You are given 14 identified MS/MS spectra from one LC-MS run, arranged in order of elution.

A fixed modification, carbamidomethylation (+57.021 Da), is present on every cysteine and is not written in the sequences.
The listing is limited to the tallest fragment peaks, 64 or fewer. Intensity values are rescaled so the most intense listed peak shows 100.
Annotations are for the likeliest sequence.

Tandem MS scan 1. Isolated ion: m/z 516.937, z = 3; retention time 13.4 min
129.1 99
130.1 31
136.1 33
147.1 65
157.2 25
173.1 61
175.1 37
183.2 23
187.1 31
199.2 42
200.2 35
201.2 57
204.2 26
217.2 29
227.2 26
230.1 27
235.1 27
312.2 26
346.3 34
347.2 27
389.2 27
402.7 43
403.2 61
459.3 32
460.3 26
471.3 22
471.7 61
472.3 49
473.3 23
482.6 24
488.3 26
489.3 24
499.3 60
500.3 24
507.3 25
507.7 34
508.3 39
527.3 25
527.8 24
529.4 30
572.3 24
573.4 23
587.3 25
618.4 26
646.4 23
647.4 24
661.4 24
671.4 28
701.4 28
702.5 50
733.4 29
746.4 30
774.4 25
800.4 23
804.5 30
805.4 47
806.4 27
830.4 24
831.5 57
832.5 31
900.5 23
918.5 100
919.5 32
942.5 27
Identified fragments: y1 147.1; y2 204.2; y8 805.4; y8^2 403.2; y10^2 482.6; b2 187.1; b5 499.3; b9 831.5; y1-H2O 129.1; y6-H2O 587.3; b11-H2O^2 507.3; a5 471.3; y7-NH3 or y15-H2O^2 701.4; y8 13C 806.4; b9 13C 832.5
Top hit: EGVVNSTGSLSVNTGK
Reliability: high, 85%
Other possibilities: none in contention
PTMs: none
Observed mass: 1547.789 Da
Residues whose order the peaks leave open: E1-G2, V3-N5, T7-G8, L10-T14

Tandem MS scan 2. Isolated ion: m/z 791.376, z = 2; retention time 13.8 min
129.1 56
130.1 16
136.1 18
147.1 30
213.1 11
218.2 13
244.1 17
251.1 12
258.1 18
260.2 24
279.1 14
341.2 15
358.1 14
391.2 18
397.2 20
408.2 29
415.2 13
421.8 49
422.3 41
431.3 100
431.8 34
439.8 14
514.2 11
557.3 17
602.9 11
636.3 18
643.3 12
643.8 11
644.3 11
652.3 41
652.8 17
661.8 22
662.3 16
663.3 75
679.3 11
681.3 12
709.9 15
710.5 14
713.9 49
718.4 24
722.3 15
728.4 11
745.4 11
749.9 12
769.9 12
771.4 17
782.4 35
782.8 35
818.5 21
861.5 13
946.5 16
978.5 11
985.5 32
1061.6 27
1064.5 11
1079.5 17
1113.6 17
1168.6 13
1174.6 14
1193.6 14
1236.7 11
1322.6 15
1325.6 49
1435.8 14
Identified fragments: y1 147.1; y2 260.2; y5 681.3; y6 818.5; y7 946.5; y8 1061.6; y9 1174.6; y10^2 652.3; b2 279.1; b3 408.2; b5 636.3; b8 1064.5; b9 1193.6; b10 1322.6; b10^2 661.8; b11^2 718.4; y1-H2O 129.1; y5-H2O 663.3; a2 251.1; prec-H2O^2 782.4
Top hit: YDELDKHYEELK
Reliability: very high, 99%
Other possibilities: none in contention
PTMs: none
Observed mass: 1580.737 Da
Residues whose order the peaks leave open: Y1-D2

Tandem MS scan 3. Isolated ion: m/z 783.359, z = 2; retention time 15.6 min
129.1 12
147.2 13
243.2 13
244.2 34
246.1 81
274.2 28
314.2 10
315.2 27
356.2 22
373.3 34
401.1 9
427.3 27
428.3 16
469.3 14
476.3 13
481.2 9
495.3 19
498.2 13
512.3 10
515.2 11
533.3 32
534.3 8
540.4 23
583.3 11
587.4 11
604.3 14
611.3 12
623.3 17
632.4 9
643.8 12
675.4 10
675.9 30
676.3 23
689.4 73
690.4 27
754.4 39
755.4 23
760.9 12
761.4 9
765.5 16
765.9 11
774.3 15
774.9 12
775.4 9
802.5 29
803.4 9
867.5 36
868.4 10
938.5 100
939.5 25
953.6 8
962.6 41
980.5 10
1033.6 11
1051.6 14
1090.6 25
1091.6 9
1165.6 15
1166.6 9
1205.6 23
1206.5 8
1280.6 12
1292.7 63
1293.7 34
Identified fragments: y1 147.2; y4 495.3; y5 623.3; y6 754.4; y7 867.5; y8 938.5; y9 1051.6; y10 1165.6; y10^2 583.3; y11 1280.6; b4 401.1; b5 515.2; y1-H2O 129.1; y9-H2O 1033.6; b5-NH3 498.2; b6-NH3 611.3; a4 373.3; prec-H2O^2 774.3; y6 13C 755.4; y7 13C 868.4; y8 13C 939.5; y10 13C 1166.6
Top hit: NGNDNIALMQCTSK
Reliability: very high, 99%
Other possibilities: none in contention
PTMs: only the fixed ones
Observed mass: 1564.703 Da
Residues whose order the peaks leave open: N1-N3, C11-S13

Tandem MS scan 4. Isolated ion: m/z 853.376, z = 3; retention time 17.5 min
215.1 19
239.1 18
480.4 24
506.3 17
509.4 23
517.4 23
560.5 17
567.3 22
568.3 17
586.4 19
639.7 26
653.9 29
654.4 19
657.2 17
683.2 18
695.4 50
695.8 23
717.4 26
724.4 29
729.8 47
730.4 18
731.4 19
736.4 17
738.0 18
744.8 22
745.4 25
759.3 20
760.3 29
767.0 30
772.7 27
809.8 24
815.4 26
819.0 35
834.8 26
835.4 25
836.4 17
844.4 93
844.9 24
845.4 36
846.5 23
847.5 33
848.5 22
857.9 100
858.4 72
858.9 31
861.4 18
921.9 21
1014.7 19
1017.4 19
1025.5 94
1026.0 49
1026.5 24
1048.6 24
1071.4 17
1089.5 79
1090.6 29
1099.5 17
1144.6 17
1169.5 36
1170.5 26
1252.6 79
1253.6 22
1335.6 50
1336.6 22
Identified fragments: y4 517.4; y6 717.4; y7 846.5; y9 1089.5; y10 1252.6; y11^2 695.4; y12^2 744.8; y14^2 857.9; y17^2 1025.5; y18^3 729.8; b4 509.4; b7 844.4; b10 1169.5; b11^2 653.9; b18^2 or y9-H2O 1071.4; prec-H2O^3 847.5; y9 13C 1090.6; b10 13C 1170.5; y10 13C 1253.6
Top hit: LEEHGYDPEVHYNEEAEVNER
Reliability: very high, 99%
Other possibilities: none in contention
PTMs: none
Observed mass: 2557.106 Da
Residues whose order the peaks leave open: L1-E3, G5-D7, P8-E9, N13-E14, A16-E17, V18-R21

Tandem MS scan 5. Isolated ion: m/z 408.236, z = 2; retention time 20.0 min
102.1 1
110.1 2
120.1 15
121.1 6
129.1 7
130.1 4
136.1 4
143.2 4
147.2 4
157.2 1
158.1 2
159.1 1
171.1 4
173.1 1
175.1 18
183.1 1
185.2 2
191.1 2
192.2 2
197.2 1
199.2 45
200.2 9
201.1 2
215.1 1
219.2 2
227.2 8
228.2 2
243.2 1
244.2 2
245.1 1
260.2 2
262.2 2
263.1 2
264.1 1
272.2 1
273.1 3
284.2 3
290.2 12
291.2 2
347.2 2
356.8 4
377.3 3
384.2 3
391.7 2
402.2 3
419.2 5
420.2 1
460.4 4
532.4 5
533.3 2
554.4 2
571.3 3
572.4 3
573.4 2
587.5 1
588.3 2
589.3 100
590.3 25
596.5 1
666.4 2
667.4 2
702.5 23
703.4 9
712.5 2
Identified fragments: y1 175.1; y2 290.2; y3 419.2; y4 532.4; y5 589.3; y6 702.5; b2 227.2; b3 284.2; y1-NH3 158.1; y2-NH3 273.1; y3-NH3 402.2; y5-H2O 571.3; a2 199.2; y3 13C 420.2; y4 13C 533.3; y5 13C 590.3; y6 13C 703.4
Top hit: LLGLEDR
Reliability: high, 90%
Other possibilities: none in contention
PTMs: none
Observed mass: 814.457 Da
Residues whose order the peaks leave open: none

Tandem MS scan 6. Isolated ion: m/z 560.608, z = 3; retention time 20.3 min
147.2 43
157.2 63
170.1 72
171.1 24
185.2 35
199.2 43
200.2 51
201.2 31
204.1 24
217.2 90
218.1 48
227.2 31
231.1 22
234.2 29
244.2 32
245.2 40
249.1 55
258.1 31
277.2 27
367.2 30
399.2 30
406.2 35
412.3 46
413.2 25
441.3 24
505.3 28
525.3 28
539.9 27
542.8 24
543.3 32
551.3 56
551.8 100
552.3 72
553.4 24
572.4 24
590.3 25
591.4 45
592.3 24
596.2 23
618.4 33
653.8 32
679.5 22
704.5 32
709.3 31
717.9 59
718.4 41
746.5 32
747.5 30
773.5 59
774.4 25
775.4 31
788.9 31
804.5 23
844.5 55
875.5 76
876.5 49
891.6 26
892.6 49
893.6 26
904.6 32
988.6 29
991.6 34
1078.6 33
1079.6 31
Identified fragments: y1 147.2; y2 204.1; y3 367.2; y5^2 277.2; y8 904.6; y9 991.6; y10 1078.6; y10^2 539.9; y11^2 596.2; y13^2 717.9
Top hit: NMENLSSTHISVYGK
Reliability: high, 90%
Other possibilities: none in contention
PTMs: none
Observed mass: 1678.802 Da
Residues whose order the peaks leave open: N1-M2, E3-N4, T8-I10, S11-V12

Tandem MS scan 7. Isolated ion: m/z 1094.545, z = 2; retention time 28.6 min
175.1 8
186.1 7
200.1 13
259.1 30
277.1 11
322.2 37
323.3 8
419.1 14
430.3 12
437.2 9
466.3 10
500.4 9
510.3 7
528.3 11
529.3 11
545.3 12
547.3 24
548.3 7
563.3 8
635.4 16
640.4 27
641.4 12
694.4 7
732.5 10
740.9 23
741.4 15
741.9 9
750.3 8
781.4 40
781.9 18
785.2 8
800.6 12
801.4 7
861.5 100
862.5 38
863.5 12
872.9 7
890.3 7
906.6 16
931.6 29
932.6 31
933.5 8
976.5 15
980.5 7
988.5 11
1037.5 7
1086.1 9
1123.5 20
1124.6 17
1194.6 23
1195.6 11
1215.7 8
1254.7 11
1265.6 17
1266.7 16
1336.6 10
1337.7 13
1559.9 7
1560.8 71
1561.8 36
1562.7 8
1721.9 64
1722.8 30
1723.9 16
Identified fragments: y1 175.1; y5 545.3; y8 906.6; y11 1254.7; y19^2 1037.5; b14^2 740.9; y5-NH3 528.3; y12-NH3 1336.6; b5-NH3 500.4; b12-NH3 1265.6; b12-NH3 13C 1266.7
Top hit: NPASFCSAVGYKPTYGLISR
Reliability: high, 90%
Other possibilities: none in contention
PTMs: only the fixed ones
Observed mass: 2187.075 Da
Residues whose order the peaks leave open: P2-V9, G10-K12, P13-T14, G16-S19

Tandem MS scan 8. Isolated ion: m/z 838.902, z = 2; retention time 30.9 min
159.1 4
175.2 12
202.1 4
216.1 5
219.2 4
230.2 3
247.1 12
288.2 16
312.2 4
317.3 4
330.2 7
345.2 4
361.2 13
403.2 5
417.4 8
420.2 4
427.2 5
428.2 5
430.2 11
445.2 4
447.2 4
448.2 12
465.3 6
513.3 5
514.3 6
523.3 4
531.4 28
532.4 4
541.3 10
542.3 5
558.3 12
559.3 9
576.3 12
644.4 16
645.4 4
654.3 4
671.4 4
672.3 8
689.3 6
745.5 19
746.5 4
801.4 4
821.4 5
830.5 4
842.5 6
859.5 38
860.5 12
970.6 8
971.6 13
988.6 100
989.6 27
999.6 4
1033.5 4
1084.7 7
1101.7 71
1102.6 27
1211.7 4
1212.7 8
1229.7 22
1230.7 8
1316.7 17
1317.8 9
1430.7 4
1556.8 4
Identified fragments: y1 175.2; y2 288.2; y3 417.4; y4 531.4; y5 644.4; y6 745.5; y7 859.5; y8 988.6; y9 1101.7; y10 1229.7; y11 1316.7; y12 1430.7; b2 247.1; b3 361.2; b4 448.2; b5 576.3; b6 689.3; b9 1033.5; y4-H2O 513.3; y4-NH3 514.3; y7-NH3 842.5; y8-H2O 970.6; y8-NH3 971.6; y9-NH3 1084.7; y10-H2O 1211.7; y10-NH3 1212.7; b2-NH3 230.2; b4-H2O 430.2; b5-H2O 558.3; b6-H2O 671.4; b6-NH3 672.3; b7-NH3 801.4; a2 219.2; a4 420.2; y4 13C 532.4; y5 13C 645.4; y6 13C 746.5; y7 13C 860.5; y8 13C 989.6; y9 13C 1102.6; y10 13C 1230.7; y11 13C 1317.8
Top hit: MDNSQIENTINEIR
Reliability: very high, 99%
Other possibilities: none in contention
PTMs: none
Observed mass: 1675.789 Da
Residues whose order the peaks leave open: M1-D2

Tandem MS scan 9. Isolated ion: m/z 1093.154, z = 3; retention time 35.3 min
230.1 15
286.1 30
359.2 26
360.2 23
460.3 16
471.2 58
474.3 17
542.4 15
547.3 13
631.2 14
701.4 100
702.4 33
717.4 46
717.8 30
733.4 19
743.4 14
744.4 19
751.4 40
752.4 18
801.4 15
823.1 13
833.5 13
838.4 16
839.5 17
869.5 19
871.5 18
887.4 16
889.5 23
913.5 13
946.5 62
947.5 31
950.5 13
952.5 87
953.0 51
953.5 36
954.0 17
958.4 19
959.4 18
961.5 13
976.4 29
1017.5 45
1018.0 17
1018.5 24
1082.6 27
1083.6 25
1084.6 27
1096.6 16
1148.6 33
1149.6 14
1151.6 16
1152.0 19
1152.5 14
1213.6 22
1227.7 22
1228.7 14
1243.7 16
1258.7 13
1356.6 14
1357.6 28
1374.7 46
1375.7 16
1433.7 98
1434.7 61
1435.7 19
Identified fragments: y3 359.2; y5 547.3; y7 701.4; y10 946.5; y11 1017.5; y12 1148.6; y15 1433.7; y15^2 717.4; y20^2 952.5; y21^2 1018.0; y24^2 1151.6; b11 976.4; b14 1243.7; b15 1374.7; b6-H2O 471.2; b9-H2O 743.4; b9-NH3 744.4; b15-H2O 1356.6; a9 733.4; b10-H2O or y9-H2O 871.5; y9 or b10 889.5; y7 13C 702.4; y10 13C 947.5; y12 13C 1149.6; b15 13C 1375.7; y15 13C 1434.7
Top hit: SIGSGSGNTQSPGLMPGMGQPGMMAGGMPGGMPSR
Reliability: high, 90%
Other possibilities: none in contention
PTMs: none
Observed mass: 3276.440 Da
Residues whose order the peaks leave open: S1-S11, P12-L14, P16-Q20, P21-M23, G26-M28, P29-G30, G31-M32, P33-R35

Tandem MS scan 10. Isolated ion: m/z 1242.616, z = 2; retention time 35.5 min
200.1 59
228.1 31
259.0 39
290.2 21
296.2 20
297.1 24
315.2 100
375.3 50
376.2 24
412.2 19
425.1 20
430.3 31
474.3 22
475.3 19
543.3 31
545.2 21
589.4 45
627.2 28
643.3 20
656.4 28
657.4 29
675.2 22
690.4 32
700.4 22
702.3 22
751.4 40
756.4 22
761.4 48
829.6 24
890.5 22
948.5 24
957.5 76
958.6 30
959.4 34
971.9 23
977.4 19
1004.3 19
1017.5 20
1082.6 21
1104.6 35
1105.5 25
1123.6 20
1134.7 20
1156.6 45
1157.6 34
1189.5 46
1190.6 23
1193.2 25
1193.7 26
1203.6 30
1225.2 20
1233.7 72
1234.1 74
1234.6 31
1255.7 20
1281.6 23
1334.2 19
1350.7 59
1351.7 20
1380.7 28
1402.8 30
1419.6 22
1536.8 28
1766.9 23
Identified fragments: y3 315.2; y4 430.3; y5 543.3; y10 1104.6; y11 1203.6; y12 1350.7; y14 1536.8; y16 1766.9; y22^2 1193.2; b3 296.2; b9 948.5; b11 1134.7; b12 1281.6; b13 1380.7; y2-H2O 200.1; y3-H2O 297.1; y4-H2O 412.2; y9-H2O 957.5; b7-H2O 700.4; b10-H2O 1017.5; prec-H2O^2 1233.7; y9-H2O 13C 958.6; y10 13C 1105.5; y12 13C 1351.7
Top hit: VPVIDGHTESVFVETSEDIDPAK
Reliability: high, 90%
Other possibilities: none in contention
PTMs: none
Observed mass: 2483.217 Da
Residues whose order the peaks leave open: P2-V3, I4-H7, T8-E9, S10-V11, E14-D18, P21-K23

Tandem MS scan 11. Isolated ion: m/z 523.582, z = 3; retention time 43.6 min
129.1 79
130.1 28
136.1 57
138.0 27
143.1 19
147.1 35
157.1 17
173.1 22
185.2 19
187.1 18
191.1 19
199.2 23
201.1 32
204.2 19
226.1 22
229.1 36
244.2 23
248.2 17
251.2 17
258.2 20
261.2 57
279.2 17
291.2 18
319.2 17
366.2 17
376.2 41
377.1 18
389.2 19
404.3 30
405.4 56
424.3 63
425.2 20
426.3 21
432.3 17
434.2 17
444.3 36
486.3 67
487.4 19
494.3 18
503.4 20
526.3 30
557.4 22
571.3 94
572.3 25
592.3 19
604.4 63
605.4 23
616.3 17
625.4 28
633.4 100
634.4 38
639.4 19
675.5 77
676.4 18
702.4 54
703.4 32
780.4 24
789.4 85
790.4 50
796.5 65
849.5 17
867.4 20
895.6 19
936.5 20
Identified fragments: y1 147.1; y2 261.2; y3 424.3; y4 571.3; y5 702.4; y6 789.4; y7 936.5; b2 258.2; b4 486.3; b5 633.4; b6 780.4; b7 867.4; b7^2 434.2; y1-H2O 129.1; b5-NH3 616.3; b7-H2O 849.5; Imm-Y 136.1; y3 13C 425.2; b4 13C 487.4; y4 13C 572.3; b5 13C 634.4; y5 13C 703.4; y6 13C 790.4
Top hit: KEPMFFSMFYNK
Reliability: very high, 99%
Other possibilities: none in contention
PTMs: none
Observed mass: 1567.724 Da
Residues whose order the peaks leave open: K1-E2, P3-M4

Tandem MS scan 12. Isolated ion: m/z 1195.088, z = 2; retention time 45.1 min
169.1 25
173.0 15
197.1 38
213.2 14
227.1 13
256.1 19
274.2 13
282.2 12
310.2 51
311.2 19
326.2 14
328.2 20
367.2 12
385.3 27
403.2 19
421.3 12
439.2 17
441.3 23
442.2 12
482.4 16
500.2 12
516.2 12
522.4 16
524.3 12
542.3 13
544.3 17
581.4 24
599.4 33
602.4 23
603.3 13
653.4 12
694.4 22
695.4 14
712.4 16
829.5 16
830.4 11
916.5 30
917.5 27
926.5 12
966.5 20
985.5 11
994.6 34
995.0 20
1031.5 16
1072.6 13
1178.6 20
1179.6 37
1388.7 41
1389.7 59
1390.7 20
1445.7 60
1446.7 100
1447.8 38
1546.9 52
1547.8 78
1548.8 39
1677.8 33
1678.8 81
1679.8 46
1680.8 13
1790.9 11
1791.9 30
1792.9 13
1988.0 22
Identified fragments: y2 310.2; y3 439.2; y4 602.4; y7 829.5; y8 916.5; y9 1031.5; y10 1178.6; y12 1388.7; y13 1445.7; y14 1546.9; y15 1677.8; y16 1790.9; b2 173.0; b3 274.2; b4 403.2; b5 500.2; b6 599.4; b7 712.4; y3-H2O 421.3; b3-H2O 256.1; b4-H2O 385.3; b5-H2O 482.4; b6-H2O 581.4; b7-H2O 694.4; b9-H2O 926.5
Top hit: TATEPVIMTGPIFDSGGLYEYK
Reliability: very high, 99%
Other possibilities: none in contention
PTMs: none
Observed mass: 2388.161 Da
Residues whose order the peaks leave open: T1-A2, P11-I12, G16-L18, Y21-K22

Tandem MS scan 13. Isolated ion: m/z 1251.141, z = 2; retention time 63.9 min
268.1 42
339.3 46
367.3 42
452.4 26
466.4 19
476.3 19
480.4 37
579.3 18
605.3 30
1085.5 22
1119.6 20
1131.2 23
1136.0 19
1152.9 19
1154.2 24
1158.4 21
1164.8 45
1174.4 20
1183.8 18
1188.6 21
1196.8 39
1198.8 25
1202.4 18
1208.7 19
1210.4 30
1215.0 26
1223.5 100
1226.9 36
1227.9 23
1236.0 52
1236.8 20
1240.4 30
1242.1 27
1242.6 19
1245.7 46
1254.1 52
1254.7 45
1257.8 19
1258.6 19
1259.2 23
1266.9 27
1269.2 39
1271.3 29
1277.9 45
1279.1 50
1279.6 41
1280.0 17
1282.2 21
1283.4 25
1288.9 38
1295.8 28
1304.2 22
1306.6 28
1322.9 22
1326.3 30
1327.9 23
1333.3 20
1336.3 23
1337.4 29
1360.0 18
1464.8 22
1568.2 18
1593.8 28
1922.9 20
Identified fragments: y4 476.3; y5 605.3; y10 1208.7; y11 1279.6; y13 1464.8; y14 1593.8; y17 1922.9; y21^2 1174.4; b3 268.1; b4 367.3; b5 480.4; b6 579.3; a4 339.3; a5 452.4; prec-H2O^2 1242.1
Top hit: GPLVIVDDVENAAFDELVEVETK
Reliability: very high, 99%
Other possibilities: none in contention
PTMs: none
Observed mass: 2500.267 Da
Residues whose order the peaks leave open: G1-P2, D7-V9, N11-A12, F14-V18, V20-K23

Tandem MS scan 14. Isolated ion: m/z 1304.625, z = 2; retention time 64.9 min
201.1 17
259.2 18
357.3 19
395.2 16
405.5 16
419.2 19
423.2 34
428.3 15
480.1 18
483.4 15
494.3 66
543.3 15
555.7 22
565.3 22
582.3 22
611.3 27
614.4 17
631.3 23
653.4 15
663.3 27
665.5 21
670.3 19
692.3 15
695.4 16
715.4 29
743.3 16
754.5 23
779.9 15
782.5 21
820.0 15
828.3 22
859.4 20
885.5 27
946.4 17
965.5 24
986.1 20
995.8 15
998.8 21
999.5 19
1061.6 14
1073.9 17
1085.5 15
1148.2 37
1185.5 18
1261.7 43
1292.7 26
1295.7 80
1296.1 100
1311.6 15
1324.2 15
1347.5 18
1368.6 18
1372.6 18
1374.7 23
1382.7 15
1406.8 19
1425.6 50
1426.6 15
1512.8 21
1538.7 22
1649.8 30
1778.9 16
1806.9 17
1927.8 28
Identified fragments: y8 965.5; y11 1311.6; y12 1368.6; y13 1425.6; y14 1538.7; y18 1927.8; y21^2 1085.5; b6 582.3; b10 999.5; b4-NH3 423.2; b5-NH3 494.3; b6-NH3 565.3; b7-H2O 663.3; a5 483.4; a7 653.4; prec-H2O^2 1295.7; y13 13C 1426.6
Top hit: QPTIAAVNGFALGGGCELAMSCDIR
Reliability: high, 90%
Other possibilities: none in contention
PTMs: only the fixed ones
Observed mass: 2607.235 Da
Residues whose order the peaks leave open: Q1-I4, N8-F10, G15-E17, L18-R25

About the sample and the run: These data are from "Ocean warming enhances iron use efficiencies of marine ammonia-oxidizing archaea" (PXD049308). Organism(s): Nitrosopumilus maritimus SCM1. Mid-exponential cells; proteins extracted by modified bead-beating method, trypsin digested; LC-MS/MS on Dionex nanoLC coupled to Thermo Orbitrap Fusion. Recorded for this sample: strain: SCM1; material: whole cells; medium: trace metal clean medium with 1 mM ammonia. The protease here was trypsin. The measurements were made on Orbitrap Fusion. Fragment tolerance: 0.5 m/z.